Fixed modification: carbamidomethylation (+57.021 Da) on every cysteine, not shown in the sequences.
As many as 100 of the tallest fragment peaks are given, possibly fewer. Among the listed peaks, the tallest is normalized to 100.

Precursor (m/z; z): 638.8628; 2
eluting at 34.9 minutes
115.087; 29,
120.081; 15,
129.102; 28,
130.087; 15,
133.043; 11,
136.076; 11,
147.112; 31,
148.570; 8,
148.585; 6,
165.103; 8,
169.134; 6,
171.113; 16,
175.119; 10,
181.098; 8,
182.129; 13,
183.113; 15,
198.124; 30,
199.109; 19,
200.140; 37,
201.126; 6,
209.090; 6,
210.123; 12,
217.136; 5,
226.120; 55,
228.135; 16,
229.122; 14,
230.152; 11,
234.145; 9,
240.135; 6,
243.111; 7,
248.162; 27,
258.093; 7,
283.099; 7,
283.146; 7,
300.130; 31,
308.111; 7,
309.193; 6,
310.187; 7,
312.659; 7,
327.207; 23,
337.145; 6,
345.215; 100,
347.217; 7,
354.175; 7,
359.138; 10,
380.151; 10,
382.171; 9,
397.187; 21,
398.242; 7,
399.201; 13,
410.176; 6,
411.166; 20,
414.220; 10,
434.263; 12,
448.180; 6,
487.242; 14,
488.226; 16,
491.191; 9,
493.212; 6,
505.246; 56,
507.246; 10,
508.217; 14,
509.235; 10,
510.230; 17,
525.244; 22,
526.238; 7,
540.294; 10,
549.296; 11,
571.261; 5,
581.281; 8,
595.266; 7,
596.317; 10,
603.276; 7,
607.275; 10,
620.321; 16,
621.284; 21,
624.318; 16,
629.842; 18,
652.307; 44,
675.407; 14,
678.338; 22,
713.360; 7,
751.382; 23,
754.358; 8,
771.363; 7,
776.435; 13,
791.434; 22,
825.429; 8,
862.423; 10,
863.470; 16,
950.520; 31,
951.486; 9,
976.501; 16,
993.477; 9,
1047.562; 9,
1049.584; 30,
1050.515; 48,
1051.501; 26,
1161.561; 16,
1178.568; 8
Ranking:
  QVVSSTGALSLSK: 99%
PTMs: none | Formula: C54H97N15O20 | Intensity explained: 18%
Annotation: y1 (147.112); y2 (234.145); y4 (434.263); y7 (675.407); y9 (863.470); y10 (950.520); y11 (1049.584); b2 (228.135); b3 (327.207); y1-H2O (129.102); y1-NH3 (130.087); b2-H2O (210.123); b3-H2O (309.193); b8-NH3 (713.360); a2 (200.140)

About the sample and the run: The sample: organism: Paraescarpia echinospica with endosymbiont; material: trophosome; setting: deep-sea cold seep. Proteins were cut into peptides with trypsin. MS used: LTQ Orbitrap.